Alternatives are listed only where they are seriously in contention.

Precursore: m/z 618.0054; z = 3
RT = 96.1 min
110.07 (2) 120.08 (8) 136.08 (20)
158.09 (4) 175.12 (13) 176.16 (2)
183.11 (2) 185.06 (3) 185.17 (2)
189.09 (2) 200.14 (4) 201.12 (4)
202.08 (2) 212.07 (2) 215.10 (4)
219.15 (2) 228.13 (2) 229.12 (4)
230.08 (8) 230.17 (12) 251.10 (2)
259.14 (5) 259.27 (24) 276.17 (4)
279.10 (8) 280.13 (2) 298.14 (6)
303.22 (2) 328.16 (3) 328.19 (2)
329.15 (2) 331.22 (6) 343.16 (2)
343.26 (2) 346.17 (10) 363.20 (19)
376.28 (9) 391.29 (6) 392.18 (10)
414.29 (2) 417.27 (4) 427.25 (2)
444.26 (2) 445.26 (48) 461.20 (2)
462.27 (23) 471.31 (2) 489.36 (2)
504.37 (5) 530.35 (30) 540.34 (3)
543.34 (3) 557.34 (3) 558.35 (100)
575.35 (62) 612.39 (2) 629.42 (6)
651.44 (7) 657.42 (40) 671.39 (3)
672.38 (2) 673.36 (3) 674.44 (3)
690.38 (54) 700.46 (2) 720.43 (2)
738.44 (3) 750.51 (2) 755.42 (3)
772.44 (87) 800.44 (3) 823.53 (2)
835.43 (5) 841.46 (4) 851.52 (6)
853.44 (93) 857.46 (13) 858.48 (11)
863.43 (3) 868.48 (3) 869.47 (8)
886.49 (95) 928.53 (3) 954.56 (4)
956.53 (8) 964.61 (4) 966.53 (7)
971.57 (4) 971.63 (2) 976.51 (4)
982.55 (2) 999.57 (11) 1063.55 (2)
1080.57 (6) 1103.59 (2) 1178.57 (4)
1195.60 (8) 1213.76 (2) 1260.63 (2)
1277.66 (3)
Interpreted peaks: y1 +R 175.12, y2 +T 276.17, y3 +S 363.20, y4 +V 462.27, y5 +L 575.35, y6 +N(deam) 690.38, y7 +Y 853.44, y8 +I 966.53, y9 +N 1080.57, y10 +N(deam) 1195.60, b1 +(tmt)-T 331.22, b2 +N 445.26, b3 +L 558.35, b4 +V 657.42, b5 +N(deam) 772.44, b6 +N 886.49, b7 +I 999.57, b9 +YN(deam) 1277.66, y1-NH3 158.09, y2-NH3 259.14, y3-NH3 346.17, y4-H2O 444.26, y5-H2O 557.34, y6-H2O 672.38, y7-H2O 835.43, y9-NH3 1063.55, y10-NH3 1178.57, b2-H2O 427.25, b3-H2O 540.34, b5-NH3 755.42, b6-H2O 868.48, b6-NH3 869.47, b7-NH3 982.55, b9-NH3 1260.63, a1 303.22, a2 417.27, a3 530.35, a4 629.42, internal ST 189.09, internal NL-CO 200.14, internal N(deam)L-CO 201.12, internal N(deam)N-CO 202.08, internal VN(deam) 215.10, internal NL 228.13, internal N(deam)L 229.12, internal N(deam)N 230.08, internal YN(deam)-CO 251.10, internal YN(deam) 279.10, internal LVN(deam) 328.19, internal VN(deam)N 329.15, internal N(deam)NI 343.16, internal IYN(deam) 392.18, imm Y 136.08, intact tag 230.17
First choice: (tmt)-TNLVN(deam)NIYN(deam)LVSTR
Confidence: 99%
Monoisotopic mass: 1850.9941 Da; Error: +0.2 ppm; Explained intensity: 82%; Bond coverage: 13 of 13; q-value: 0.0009; From protein: Spore protein YdhD not involved in spore germination (B4122_0772, A0AAP1H9E0); Protein positions: 189-202; Precursor neutral mass: 1850.994 Da

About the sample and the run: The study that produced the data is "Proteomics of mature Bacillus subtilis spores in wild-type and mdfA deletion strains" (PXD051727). Organism of origin: Bacillus subtilis PY79. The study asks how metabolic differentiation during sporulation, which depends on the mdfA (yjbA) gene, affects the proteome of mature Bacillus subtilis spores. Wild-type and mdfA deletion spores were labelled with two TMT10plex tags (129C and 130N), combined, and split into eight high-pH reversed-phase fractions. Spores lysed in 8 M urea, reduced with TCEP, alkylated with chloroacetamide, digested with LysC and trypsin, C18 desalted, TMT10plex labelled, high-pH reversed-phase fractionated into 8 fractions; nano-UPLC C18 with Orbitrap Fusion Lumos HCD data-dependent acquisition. Conditions of this sample: strain: PY79; material: mature spores; extract: high pH reversed-phase peptide fraction; fraction: 5. The digestion used trypsin.